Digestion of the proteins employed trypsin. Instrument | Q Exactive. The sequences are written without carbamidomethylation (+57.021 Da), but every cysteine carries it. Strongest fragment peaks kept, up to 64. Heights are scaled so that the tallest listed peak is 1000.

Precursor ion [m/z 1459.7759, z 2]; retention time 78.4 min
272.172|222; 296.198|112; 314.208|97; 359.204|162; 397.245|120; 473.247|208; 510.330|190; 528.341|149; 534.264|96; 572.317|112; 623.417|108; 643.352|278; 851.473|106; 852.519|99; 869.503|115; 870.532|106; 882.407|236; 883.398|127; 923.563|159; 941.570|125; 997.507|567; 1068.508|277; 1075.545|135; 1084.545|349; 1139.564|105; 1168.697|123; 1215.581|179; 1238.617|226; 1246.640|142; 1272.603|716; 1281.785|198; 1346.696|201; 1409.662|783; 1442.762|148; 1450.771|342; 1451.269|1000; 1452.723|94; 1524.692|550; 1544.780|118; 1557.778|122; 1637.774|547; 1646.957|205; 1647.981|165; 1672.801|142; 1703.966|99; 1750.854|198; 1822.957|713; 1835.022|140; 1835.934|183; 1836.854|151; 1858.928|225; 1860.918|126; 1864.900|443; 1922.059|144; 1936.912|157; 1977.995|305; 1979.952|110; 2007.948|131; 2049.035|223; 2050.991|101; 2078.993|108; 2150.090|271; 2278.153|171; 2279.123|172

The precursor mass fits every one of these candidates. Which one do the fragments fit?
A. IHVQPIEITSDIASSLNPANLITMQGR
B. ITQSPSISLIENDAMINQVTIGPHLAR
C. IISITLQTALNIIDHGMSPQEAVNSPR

C.

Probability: 99%
What each peak is: 272.172 y2 +PR, 359.204 y3 +S, 473.247 y4 +N, 572.317 y5 +V, 643.352 y6 +A, 997.507 y9 +PQE, 1084.545 y10 +S, 1215.581 y11 +M, 1272.603 y12 +G, 1409.662 y13 +H, 1524.692 y14 +D, 1637.774 y15 +I, 1750.854 y16 +I, 1864.900 y17 +N, 1977.995 y18 +L, 2049.035 y19 +A, 2150.090 y20 +T, 1075.545 y20^2, 2278.153 y21 +Q, 1139.564 y21^2, 1246.640 y23^2 +TL, 1346.696 y25^2 +SI, 314.208 b3 +IIS, 528.341 b5 +IT, 870.532 b8 +LQT, 941.570 b9 +A, 1168.697 b11 +LN, 1281.785 b12 +I, 1646.957 b15 +IDH, 1703.966 b16 +G, 1835.022 b17 +M, 1922.059 b18 +S, 296.198 b3-H2O, 510.330 b5-H2O, 623.417 b6-H2O, 923.563 b9-H2O, 1450.771 precursor-H2O^2, 1451.269 precursor-NH3^2, 1647.981 b15 M+1, 2279.123 y21 M+1